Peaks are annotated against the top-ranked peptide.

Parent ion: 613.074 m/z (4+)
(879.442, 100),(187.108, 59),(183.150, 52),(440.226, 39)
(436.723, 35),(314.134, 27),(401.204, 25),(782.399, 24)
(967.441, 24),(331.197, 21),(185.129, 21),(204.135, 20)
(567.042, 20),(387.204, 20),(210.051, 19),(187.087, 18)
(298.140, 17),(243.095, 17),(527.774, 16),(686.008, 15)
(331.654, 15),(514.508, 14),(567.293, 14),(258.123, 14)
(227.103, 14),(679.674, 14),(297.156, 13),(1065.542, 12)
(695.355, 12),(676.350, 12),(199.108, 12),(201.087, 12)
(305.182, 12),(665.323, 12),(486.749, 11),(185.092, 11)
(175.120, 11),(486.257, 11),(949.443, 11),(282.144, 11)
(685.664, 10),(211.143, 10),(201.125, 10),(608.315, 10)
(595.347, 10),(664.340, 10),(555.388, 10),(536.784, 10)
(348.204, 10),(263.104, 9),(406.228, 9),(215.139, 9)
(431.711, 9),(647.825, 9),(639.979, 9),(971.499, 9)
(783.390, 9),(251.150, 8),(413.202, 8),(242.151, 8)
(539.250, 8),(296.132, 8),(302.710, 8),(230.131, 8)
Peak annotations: 204.135 y2, 305.182 y3, 406.228 y4, 608.315 y6, 695.355 y7, 782.399 y8, 879.442 y9, 440.226 y9²⁺, 1065.542 y10, 647.825 y12²⁺, 639.979 y19³⁺, 685.664 y20³⁺, 567.042 y22⁴⁺, 185.129 b2, 187.108 y2-NH3, 431.711 y9-NH3²⁺, 348.204 int(PIH), 567.293 y22⁴⁺+i
Suggested sequence: ALPIHTSAGHAVTQK(+58.01)PSSTTTTGK
Chance of being right: 0.75
Observed mass: 2448.267 Da

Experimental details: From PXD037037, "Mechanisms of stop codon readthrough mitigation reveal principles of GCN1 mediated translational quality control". The study's record names Caenorhabditis elegans and Homo sapiens. Proteolysis was carried out with trypsin. Setup: Q Exactive HF, HCD.